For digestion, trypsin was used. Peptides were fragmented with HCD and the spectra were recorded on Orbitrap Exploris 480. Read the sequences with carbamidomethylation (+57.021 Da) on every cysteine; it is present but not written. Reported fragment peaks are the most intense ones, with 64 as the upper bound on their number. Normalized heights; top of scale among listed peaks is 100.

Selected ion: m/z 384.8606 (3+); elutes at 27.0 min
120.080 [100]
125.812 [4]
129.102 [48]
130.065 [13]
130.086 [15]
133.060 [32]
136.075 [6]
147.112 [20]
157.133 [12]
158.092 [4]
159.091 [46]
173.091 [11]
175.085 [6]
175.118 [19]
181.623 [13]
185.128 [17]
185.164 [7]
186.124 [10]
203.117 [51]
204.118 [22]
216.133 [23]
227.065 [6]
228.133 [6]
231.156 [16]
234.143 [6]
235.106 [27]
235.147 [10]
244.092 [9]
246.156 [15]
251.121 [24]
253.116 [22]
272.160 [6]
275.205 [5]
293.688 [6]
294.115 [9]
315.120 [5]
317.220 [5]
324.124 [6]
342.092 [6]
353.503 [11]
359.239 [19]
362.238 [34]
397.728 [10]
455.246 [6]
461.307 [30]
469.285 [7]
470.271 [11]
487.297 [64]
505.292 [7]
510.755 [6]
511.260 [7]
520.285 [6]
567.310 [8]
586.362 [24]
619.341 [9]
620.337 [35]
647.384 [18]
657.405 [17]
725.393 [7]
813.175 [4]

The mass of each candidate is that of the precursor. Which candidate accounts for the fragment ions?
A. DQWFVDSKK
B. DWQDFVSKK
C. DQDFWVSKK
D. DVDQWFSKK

C. The counts of b and y ions that match are 6 for A, 6 for B, 10 for C and 4 for D.

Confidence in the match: secure, 99%
Peak labels: immonium F 120.08, y1-H2O 129.10, y1-NH3 130.09, y1 147.11, immonium W 159.09, y3^2 181.62, b2-NH3 227.07, y4^2 231.16, b2 244.09, y2 275.21, b3-NH3 342.09, y3 362.24, y6^2 397.73, y7^2 455.25, y4 461.31, y8-NH3^2 510.76, y8-NH3^2 iso1 511.26, y5 647.38